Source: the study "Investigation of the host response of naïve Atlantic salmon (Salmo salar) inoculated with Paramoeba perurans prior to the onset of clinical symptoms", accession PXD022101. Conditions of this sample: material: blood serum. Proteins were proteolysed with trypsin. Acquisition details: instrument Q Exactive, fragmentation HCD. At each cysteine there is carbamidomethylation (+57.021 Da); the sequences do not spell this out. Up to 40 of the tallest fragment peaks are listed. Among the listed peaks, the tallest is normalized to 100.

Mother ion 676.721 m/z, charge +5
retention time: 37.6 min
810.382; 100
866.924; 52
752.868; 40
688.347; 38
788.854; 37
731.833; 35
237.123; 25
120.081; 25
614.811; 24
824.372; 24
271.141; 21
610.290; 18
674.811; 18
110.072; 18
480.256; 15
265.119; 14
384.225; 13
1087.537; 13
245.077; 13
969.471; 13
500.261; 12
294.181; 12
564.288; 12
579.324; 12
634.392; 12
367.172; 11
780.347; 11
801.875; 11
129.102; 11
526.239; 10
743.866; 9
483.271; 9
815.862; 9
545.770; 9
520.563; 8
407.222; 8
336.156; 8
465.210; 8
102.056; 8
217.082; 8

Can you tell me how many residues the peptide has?
The peptide is 30 residues long.

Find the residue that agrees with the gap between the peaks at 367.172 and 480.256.
Taking the difference yields 113.084, in agreement with leucine or isoleucine (L/I), residue mass 113.084.

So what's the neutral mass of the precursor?
Mass (neutral) 3378.569 Da, computed as (m/z − 1.00728) × 5.

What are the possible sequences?
  TGAHLVSTHN[Deamidated]AEENNALDEFTQWSSRPNPR [90%]

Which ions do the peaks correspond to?
m/z 102.056: E immonium
m/z 110.072: H immonium
m/z 120.081: F immonium
m/z 217.082: int DE-28
m/z 245.077: int DE
m/z 367.172: b4
m/z 407.222: y7^2+
m/z 480.256: b5
m/z 483.271: y4
m/z 500.261: y8^2+
m/z 526.239: b15^3+
m/z 545.770: b11^2+
m/z 564.288: y9^2+
m/z 579.324: b6
m/z 610.290: b12^2+
m/z 614.811: y10^2+
m/z 674.811: b13^2+
m/z 688.347: y11^2+
m/z 731.833: b14^2+
m/z 743.866: y12-18^2+
m/z 752.868: y12^2+
m/z 780.347: b15-17^2+
m/z 788.854: b15^2+
m/z 801.875: y13-17^2+
m/z 810.382: y13^2+
m/z 815.862: b16-17^2+
m/z 824.372: b16^2+
m/z 866.924: y14^2+

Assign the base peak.
m/z 810.382 = y13^2+; the last 13 residues (DEFTQWSSRPNPR), charge 2+.